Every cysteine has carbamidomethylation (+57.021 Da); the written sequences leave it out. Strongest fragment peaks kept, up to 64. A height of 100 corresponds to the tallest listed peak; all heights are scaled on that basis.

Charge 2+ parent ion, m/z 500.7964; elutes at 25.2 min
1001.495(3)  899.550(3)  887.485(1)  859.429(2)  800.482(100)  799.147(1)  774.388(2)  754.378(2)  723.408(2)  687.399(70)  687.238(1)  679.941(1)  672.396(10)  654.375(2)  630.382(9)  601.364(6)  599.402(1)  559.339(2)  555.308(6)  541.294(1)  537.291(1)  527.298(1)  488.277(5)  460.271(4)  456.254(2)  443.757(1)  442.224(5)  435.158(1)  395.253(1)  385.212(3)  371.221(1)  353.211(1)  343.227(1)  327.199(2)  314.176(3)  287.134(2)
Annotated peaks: 327.20: GAVV internal | 353.21: b4-H2O | 371.22: b4 | 460.27: y4 | 559.34: y5 | 630.38: y6 | 687.40: y7 | 800.48: y8 | 899.55: y9
Assignment: TVIGAVVDVK (0.99)
Chemical formula: C45H81N11O14
Precursor error: -18.2 ppm
Matched intensity: 74%
Taxon: Periconia digitata
Observed mass: 999.578 Da
Peptide ends: one end was not made by the enzyme
Order not fixed by the main ion series: V7-K10

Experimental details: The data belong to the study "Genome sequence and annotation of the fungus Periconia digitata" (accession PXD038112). Source species: Periconia digitata. Sample details: strain: Y3 (CNCM I-4278); material: mycelium. Proteolysis: trypsin. The measurements were made on timsTOF Pro.